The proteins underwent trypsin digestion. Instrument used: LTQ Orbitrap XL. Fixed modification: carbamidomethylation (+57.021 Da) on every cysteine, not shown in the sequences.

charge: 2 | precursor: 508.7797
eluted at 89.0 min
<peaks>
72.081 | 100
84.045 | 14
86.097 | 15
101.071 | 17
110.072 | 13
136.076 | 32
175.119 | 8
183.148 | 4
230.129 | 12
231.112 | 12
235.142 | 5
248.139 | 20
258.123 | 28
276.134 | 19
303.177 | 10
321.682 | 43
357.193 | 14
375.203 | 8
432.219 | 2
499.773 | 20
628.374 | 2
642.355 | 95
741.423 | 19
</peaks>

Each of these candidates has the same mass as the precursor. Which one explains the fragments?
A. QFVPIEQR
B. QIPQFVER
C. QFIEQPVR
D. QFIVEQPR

A - QFVPIEQR.

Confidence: 0.99
Peak labels:
72.081 → immonium V
642.355 → y5
321.682 → y5^2
258.123 → b2-H2O
248.139 → a2
499.773 → prec-H2O^2
276.134 → b2
741.423 → y6
101.071 → a1
86.097 → immonium L/I
84.045 → immonium E-H2O
357.193 → b3-H2O
303.177 → y2
375.203 → b3
175.119 → y1
432.219 → y3